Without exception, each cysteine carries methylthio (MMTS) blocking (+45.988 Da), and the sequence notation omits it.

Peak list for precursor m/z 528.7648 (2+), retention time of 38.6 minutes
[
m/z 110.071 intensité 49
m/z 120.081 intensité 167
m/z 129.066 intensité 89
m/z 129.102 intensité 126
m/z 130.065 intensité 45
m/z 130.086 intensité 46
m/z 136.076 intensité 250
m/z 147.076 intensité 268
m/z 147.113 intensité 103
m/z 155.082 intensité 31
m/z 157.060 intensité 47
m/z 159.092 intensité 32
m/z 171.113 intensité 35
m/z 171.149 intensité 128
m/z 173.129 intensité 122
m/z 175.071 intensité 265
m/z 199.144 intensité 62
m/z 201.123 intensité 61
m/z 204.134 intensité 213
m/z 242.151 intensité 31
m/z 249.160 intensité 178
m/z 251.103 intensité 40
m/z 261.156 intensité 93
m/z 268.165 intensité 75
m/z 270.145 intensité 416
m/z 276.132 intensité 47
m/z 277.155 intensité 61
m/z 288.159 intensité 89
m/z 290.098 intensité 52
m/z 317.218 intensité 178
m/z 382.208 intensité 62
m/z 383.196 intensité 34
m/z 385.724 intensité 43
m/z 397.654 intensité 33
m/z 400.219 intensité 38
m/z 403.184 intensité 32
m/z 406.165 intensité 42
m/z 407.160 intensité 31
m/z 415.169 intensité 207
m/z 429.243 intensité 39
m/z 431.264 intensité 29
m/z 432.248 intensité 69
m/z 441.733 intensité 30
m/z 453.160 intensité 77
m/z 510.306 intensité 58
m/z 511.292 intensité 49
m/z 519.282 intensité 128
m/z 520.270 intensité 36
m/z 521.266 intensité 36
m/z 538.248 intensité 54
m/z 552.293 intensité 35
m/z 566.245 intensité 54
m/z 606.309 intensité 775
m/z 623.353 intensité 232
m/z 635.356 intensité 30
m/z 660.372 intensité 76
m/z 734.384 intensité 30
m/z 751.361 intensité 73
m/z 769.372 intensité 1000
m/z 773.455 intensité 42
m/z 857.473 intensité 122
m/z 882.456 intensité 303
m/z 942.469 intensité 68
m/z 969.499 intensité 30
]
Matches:
- SSLYSSDIGK [0.99]
PTMs: none
Formula: C45H73N11O18
Precursor mass error: +1.5 ppm
Cleavages seen: 8 of 9
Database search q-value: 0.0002
Neutral mass: 1055.515 Da
Residues whose order the peaks leave open: none
Marked peaks:
769.372 → y7
606.309 → y6
270.145 → b3-H2O
882.456 → y8
147.076 → a2
175.071 → b2
136.076 → imm(Y)
204.134 → y2
249.160 → int. LY-CO
317.218 → y3
519.282 → y5
129.102 → y1-H2O
173.129 → int. SL-CO
147.113 → y1
288.159 → b3
453.160 → int. YSSD
751.361 → y7-H2O
432.248 → y4
201.123 → int. SL
277.155 → int. LY
538.248 → b5
290.098 → int. SSD
157.060 → b2-H2O
130.086 → y1-NH3
251.103 → int. YS
171.113 → int. IG
403.184 → int. SSDI
441.733 → y8^2

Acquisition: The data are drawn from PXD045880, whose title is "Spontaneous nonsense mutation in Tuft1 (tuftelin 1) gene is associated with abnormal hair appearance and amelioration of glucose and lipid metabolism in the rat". The biological source of the sample is Rattus norvegicus. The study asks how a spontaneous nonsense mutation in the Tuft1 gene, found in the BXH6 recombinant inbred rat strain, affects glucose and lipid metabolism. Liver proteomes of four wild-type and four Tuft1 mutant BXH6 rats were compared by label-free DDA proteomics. Digestion enzyme: trypsin. The fragmentation method was HCD, and the measurements were made on Orbitrap Exploris 480.